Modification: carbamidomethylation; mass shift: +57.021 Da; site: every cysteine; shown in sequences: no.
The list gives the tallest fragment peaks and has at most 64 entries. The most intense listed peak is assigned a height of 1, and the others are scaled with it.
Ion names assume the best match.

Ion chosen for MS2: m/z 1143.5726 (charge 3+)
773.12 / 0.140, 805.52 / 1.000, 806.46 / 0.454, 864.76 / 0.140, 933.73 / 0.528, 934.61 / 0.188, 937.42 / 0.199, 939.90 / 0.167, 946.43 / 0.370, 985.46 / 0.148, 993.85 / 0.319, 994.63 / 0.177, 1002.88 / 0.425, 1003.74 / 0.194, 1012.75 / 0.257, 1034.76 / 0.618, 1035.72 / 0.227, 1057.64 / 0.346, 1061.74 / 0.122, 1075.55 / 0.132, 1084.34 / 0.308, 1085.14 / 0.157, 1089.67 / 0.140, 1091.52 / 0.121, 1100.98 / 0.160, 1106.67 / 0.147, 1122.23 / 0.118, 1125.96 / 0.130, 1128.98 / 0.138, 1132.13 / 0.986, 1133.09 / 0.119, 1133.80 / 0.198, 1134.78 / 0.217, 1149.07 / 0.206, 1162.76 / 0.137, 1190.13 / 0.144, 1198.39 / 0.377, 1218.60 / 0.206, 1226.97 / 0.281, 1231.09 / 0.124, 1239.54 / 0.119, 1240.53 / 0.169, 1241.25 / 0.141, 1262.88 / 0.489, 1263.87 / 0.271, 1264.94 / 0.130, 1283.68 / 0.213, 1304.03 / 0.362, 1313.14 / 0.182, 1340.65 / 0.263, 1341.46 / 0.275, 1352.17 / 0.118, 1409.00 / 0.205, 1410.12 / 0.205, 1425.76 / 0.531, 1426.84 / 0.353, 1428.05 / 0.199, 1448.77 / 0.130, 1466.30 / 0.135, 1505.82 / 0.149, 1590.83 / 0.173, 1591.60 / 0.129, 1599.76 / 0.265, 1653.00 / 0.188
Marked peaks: y7+ at 805.52, y7+ isotope at 806.46, y8+ at 933.73, y8+ isotope at 934.61, b16++ at 946.43, b17-H2O++ at 993.85, b17++ at 1002.88, y9+ at 1034.76, y9+ isotope at 1035.72, b18++ at 1084.34, b9-NH3+ at 1089.67, b9+ at 1106.67, y10+ at 1133.80, b20++ at 1198.39, y21++ at 1226.97, y11+ at 1262.88, y11+ isotope at 1263.87, b22-H2O++ at 1304.03, b22++ at 1313.14, y23++ at 1340.65, y24++ at 1409.00, y12+ at 1425.76, y12+ isotope at 1426.84, b27++ at 1599.76, y14+ at 1653.00
Rank 1: EIQQNHNLEHGFDLTNLYEVTKPYIAEGR
Chance of being right: 0.99
Also possible: none
Chemical formula: C152H230N42O49
Theoretical neutral mass: 3427.6797 Da
Mass error: +4.7 ppm
Share of listed intensity explained: 54%
Cleavages seen: 13 of 28
Taxon: Staphylococcus aureus

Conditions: Species: Staphylococcus aureus subsp. aureus str. Newman. The sample: strain: Newman; material: cells; medium: chemically defined medium without methionine; treatment: methionine addition after methionine deprivation; dose: 10 mM methionine; time: 240 min after methionine addition; method: Orbitrap Elite, label-free. Protein digestion was performed with trypsin. MS2 fragmentation method: CID. MS2 resolution: low (0.5 m/z tolerance).